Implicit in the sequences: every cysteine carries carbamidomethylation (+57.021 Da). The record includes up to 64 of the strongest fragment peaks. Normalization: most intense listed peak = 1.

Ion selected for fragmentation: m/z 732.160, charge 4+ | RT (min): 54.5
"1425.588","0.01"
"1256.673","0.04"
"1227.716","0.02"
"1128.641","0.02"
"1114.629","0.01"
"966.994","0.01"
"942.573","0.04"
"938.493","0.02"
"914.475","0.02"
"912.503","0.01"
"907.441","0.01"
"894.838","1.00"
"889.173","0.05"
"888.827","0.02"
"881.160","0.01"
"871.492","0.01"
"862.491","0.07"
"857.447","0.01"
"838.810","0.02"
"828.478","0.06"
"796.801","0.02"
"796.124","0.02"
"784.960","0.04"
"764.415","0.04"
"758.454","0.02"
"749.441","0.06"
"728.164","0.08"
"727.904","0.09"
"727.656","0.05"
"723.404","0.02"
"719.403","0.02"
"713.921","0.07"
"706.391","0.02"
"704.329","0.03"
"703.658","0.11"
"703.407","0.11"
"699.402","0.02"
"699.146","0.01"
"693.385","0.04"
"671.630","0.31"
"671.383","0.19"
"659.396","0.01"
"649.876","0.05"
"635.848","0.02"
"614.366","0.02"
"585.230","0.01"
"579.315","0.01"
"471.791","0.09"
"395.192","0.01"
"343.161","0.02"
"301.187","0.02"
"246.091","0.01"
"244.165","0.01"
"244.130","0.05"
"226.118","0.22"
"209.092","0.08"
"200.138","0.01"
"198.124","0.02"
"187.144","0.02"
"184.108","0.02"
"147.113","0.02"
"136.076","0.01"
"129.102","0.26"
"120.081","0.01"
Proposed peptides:
  DKPAQIRFSNISAAKAVADAIRTSLGPK (confidence 99%)
Bond coverage: 20 of 27
Protein match: T-complex protein 1 subunit delta (CCT4, P50991)
Position in protein: 28-55
Observed mass: 2924.611 Da
Interpreted peaks:
imm F 120.081
y1-H2O 129.102
y1 147.113
int(AK) 200.138
b2-H2O 226.118
b2 244.130
y2 244.165
y3 301.187
b4-NH3 395.192
y9++ 471.791
b10++ 579.315
y12++ 614.366
b11++ 635.848
y13++ 649.876
y26++++ 671.383
y26++++ M+1 671.630
y27++++ 703.407
y27++++ M+1 703.658
y21+++ 706.391
y14++ 713.921
b21+++ 723.404
parent-H2O++++ 727.656
parent-NH3++++ 727.904
y15++ 749.441
y7 758.454
y16++ 784.960
y23+++ 796.124
y17++ 828.478
y24+++ 838.810
y25+++ 862.491
b26+++ 894.838
y9 942.573
y11 1128.641
y12 1227.716
b24++ 1256.673

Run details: Species: Homo sapiens. Protease: trypsin. Precursor fragmentation: HCD.